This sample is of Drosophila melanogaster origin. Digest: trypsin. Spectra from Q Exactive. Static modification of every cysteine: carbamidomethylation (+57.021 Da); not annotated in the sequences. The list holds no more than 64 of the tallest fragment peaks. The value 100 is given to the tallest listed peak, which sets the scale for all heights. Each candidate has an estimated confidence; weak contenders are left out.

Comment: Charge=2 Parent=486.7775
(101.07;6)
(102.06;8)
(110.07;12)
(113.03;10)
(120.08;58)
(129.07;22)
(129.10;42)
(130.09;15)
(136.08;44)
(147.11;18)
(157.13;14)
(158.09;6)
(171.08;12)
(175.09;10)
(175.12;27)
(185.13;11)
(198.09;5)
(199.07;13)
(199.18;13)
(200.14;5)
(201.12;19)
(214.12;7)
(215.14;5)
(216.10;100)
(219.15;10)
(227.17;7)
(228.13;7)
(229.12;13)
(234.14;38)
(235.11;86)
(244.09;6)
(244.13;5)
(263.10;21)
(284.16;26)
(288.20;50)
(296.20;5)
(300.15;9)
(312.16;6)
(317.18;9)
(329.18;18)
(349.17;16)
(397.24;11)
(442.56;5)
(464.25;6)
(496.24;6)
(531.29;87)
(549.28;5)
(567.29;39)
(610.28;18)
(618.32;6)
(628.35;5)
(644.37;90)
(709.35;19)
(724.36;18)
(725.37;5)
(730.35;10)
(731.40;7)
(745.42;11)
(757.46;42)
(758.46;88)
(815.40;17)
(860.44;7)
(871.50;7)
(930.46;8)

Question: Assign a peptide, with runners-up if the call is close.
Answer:
1. TNLLNELR (almost certain, 99%)

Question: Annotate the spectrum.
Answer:
mz,ion
102.06,immonium E
158.09,y1-NH3
175.12,y1
198.09,b2-H2O
199.07,b2-NH3
216.10,b2
288.20,y2
312.16,b3-NH3
329.18,b3
531.29,y4
644.37,y5
757.46,y6
871.50,y7

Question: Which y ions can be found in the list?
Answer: y1, y2, y4, y5, y6 and y7.

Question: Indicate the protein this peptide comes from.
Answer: Dynein axonemal heavy chain 2 (kl-2, Q5LJP0), residues 3296 to 3303; the same sequence is also encoded elsewhere (other genes: 1).

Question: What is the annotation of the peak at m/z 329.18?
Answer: At m/z 329.18 the ion is b3, which denotes the first 3 residues (TNL), charge 1+.

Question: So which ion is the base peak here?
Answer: m/z 216.10: b2, the first 2 residues (TN), charge 1+.